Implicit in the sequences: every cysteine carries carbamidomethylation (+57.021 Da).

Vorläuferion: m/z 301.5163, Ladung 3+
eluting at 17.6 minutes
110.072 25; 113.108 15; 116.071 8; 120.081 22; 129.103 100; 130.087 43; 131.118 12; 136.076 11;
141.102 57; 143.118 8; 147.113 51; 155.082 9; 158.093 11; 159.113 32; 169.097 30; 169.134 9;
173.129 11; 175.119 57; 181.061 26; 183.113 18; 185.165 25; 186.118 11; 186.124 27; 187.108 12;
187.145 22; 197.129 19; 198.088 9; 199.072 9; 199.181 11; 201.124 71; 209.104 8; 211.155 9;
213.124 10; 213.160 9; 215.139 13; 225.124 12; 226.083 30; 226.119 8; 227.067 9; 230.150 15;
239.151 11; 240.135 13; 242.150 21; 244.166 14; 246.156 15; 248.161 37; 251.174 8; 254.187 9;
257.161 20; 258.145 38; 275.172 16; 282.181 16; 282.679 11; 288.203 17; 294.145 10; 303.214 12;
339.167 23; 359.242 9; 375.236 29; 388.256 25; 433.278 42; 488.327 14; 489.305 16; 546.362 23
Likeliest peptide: QATTIIAGK (good)
Calculated monoisotopic mass: 901.5233 Da
Precursor error: +4.2 ppm
Bonds covered: 4 of 8
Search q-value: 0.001
Species: Mus musculus
Order not fixed by the main ion series: Q1-T4, A7-G8
Annotated peaks: 129.103: y1-H2O | 130.087: y1-NH3 | 147.113: y1 | 186.118: y4-NH3²⁺ | 186.124: y2-H2O | 187.108: y2-NH3 | 251.174: y5²⁺ | 257.161: y3-H2O | 258.145: y3-NH3 | 275.172: y3 | 388.256: y4

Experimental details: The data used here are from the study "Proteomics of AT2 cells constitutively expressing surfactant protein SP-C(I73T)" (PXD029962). The sample analysed here came from Mus musculus. The sample: strain: C57BL/6J; material: isolated lung alveolar type 2 cells; genotype: wild type (WT/CreERT). Protein digestion was performed with trypsin. Spectra from Q Exactive HF, fragmentation method HCD.